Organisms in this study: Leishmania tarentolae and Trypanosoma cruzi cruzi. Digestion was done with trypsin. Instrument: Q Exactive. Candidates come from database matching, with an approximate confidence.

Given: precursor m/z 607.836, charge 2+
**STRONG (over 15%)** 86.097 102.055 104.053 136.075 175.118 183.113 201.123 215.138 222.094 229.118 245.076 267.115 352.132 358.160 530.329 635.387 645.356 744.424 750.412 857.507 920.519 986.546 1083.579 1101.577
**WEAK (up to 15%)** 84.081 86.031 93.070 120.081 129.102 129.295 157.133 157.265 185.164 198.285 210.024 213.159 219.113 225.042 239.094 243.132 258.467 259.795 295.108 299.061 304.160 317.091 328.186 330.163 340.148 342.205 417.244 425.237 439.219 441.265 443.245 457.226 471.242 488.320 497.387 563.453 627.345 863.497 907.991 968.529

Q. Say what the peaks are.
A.
- y1+, 175.118
- y2+, 304.160
- y3+, 417.244
- y4+, 530.329
- y5+, 645.356
- y6+, 744.424
- y7+, 857.507
- y8+, 986.546
- y9+, 1101.577
- b2+, 229.118
- b3+, 358.160
- b4+, 471.242
- y5-H2O+, 627.345
- b3-H2O+, 340.148
- a2+, 201.123
- a3+, 330.163
- internal-LV-CO, 185.164
- internal-LV, 213.159
- internal-EL-CO, 215.138
- internal-EL, 243.132
- internal-DE, 245.076
- internal-LVD, 328.186
- internal-DELV, 457.226
- immonium L/I, 86.097
- immonium E, 102.055

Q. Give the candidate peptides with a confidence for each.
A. LDELVDLLER
Chance of being right: 99%
Further peaks fit a co-eluting peptide: MYGLDFTLVR (2+, m/z 607.82): b2+ 295.108, b3+ 352.132, y4+ 488.320, y5+ 635.387, y6+ 750.412, y7+ 863.497, y8+ 920.519, y9+ 1083.579